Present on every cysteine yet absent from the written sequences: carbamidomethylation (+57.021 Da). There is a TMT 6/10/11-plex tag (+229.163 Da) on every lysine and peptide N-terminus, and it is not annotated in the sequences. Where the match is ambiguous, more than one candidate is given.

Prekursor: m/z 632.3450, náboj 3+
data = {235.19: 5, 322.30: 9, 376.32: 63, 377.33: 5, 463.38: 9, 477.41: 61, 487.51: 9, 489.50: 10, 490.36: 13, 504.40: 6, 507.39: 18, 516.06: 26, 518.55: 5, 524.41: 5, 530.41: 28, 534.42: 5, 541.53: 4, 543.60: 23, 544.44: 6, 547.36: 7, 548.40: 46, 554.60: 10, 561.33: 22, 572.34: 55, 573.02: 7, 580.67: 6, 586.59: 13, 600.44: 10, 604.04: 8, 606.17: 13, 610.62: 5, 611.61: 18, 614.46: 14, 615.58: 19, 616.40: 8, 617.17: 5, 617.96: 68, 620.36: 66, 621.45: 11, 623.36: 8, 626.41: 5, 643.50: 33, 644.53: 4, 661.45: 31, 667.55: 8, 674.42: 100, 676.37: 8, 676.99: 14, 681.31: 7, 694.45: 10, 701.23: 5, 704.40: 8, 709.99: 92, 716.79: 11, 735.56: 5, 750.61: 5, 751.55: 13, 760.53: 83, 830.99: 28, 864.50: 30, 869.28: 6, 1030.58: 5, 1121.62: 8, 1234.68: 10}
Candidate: YMPQ[+0.9840]NPCIIATK (weak) or YMPQN[+0.9840]PCIIATK (weak)
Localization is not certain.
Protein's organism: Homo sapiens
Neutral mass: 1894.013 Da
Peak assignments under the best match:
m/z 674.42: b9++
m/z 709.99: b10++
m/z 760.53: b11++
m/z 617.96: b8++
m/z 376.32: y1
m/z 477.41: y2
m/z 548.40: y3
m/z 643.50: y4-H2O
m/z 661.45: y4
m/z 864.50: b5
m/z 530.41: y3-H2O
m/z 561.33: b7++
m/z 751.55: b11-H2O++
m/z 1234.68: b8
m/z 1121.62: b7
m/z 626.41: p-H2O+++
m/z 524.41: b2
m/z 377.33: y1 13C

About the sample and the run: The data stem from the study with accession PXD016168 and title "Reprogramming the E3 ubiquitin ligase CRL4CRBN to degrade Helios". The sample is from Homo sapiens. The sample: run type: fraction series; strain: Jurkat; material: cells; health: T-cell acute lymphoblastic leukemia cell line; time: 4 hours; tmt channels: vehicle (DMSO) x3, ALV1 1 µM, ALV2 1 µM; fraction: 12. Protein cleavage by trypsin. Peptides were fragmented with CID and the spectra were recorded on Orbitrap Fusion Lumos. The fragment scans are low resolution (about ±0.5 m/z).